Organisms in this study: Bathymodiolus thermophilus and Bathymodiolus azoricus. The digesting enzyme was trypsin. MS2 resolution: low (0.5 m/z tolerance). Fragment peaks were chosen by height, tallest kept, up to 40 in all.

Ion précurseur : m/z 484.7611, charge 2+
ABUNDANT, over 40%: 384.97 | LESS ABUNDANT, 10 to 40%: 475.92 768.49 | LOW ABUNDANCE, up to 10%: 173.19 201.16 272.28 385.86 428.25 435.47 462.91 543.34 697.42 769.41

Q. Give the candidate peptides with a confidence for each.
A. VTPQDGVPR [99%]

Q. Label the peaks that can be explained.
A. a2 173.19, b2 201.16, y7^2 384.97, y8^2 435.47, prec-H2O^2 475.92, y5 543.34, b7 697.42, y7 768.49, y7 M+1 769.41

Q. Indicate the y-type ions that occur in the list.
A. y5, y7 and y8.

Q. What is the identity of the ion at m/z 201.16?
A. m/z: 201.16 | Ion: b2 | Description: the first 2 residues (VT), charge 1+

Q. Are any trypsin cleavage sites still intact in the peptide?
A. No, none.

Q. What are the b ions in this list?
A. b2 and b7.